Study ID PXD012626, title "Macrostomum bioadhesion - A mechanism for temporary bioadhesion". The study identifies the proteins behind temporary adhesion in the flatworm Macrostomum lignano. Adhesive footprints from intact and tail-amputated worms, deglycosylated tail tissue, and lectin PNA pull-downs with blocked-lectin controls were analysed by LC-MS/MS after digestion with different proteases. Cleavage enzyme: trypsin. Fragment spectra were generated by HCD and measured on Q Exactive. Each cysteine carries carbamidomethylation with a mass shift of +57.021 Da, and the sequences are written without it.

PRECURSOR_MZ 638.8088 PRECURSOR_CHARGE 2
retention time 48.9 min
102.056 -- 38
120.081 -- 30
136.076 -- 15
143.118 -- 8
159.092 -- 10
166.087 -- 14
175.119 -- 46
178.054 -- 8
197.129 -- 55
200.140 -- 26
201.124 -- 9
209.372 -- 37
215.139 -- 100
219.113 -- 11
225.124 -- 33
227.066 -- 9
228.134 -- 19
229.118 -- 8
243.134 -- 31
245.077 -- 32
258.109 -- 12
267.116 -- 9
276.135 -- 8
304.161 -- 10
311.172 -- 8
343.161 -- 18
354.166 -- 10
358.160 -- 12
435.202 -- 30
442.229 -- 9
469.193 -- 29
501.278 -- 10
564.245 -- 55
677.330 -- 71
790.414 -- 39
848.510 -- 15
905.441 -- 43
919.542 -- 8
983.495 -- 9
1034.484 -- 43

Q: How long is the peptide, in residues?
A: Its length is 10 residues.

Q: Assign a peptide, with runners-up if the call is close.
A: ELEDLLEMER - high, 99%

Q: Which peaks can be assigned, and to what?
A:
a2 215.139
y5 677.330
y4 564.245
y1 175.119
y7 905.441
y8 1034.484
y6 790.414
a1 102.056
b2-18 225.124
internal-ED 245.077
b2 243.134
y3 435.202
b4-18 469.193
internal-LED 358.160
b3-18 354.166
y2 304.161
internal-ED-18 227.066
internal-DL-28 201.124
internal-DL 229.118